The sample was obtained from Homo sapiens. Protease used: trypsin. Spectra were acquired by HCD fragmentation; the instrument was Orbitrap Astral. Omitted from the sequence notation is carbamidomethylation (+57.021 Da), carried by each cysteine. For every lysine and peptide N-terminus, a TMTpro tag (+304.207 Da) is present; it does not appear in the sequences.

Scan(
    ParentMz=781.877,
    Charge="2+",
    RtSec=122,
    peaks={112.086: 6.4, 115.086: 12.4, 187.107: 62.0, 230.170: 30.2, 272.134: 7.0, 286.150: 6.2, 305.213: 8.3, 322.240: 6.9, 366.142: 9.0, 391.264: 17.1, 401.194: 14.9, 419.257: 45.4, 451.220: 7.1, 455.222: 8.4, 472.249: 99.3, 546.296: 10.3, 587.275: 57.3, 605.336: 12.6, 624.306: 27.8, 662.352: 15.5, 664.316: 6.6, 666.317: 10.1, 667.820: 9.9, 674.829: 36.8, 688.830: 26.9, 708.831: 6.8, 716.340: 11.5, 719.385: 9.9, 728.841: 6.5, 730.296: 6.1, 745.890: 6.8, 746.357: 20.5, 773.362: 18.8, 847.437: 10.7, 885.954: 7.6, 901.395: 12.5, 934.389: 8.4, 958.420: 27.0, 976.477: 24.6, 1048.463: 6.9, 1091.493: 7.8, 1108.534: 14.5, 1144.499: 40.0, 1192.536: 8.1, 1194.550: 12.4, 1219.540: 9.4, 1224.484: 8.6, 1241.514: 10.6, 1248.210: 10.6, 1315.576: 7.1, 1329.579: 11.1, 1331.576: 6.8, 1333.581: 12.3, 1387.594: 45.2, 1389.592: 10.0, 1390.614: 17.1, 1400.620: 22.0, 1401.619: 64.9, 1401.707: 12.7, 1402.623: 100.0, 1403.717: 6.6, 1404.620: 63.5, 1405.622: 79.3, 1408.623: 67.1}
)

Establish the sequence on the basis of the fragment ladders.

Neutral precursor mass: 1561.739 Da, from m/z 781.877 at charge 2+.

We read the y series from the C-terminus, starting from water plus a proton (19.018):
y2 187.107: +168.089 = possibly A + P (order not shown)
y4 472.249: +285.142 = possibly E + R, or V + W (order not shown)
y5 587.275: +115.026 = D
y ion 901.395: +314.120 = possibly Q + W (order not shown)
y ion 958.420: +57.025 = G
y ion 1144.499: +186.079 = W
Subtract the last y ion from the whole peptide (MH+): 418.25 = N with the terminal +304.21

b-ion ladder, read starting at the N-terminus, from a single proton (1.007):
b1 419.257: +418.250 = N with the terminal +304.21
b2 605.336: +186.079 = W
b3 662.352: +57.016 = G
b4 719.385: +57.033 = G
b5 847.437: +128.052 = Q
b6 976.477: +129.040 = E
b7 1091.493: +115.016 = D

These steps get as far as NWGGQED<gap 285.142><gap 168.089>, leaving the gaps open.

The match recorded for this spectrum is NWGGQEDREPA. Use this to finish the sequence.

- RE: calculated 285.144, observed 285.142
- PA: calculated 168.090, observed 168.089
The whole peptide comes to 1561.745 Da, against 1561.739 measured.

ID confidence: confident, 99%
Fragment matches: 112.086 is imm. R-NH3 | 187.107 is y2 | 305.213 is cleaved tag | 391.264 is a1 | 419.257 is b1 | 455.222 is y4-NH3 | 472.249 is y4 | 587.275 is y5 | 605.336 is b2 | 624.306 is b8(2+) | 662.352 is b3 | 688.830 is b9(2+) | 719.385 is b4 | 728.841 is b10-NH3(2+) | 773.362 is p-NH3(2+) | 847.437 is b5 | 901.395 is y8 | 958.420 is y9 | 976.477 is b6 | 1091.493 is b7 | 1144.499 is y10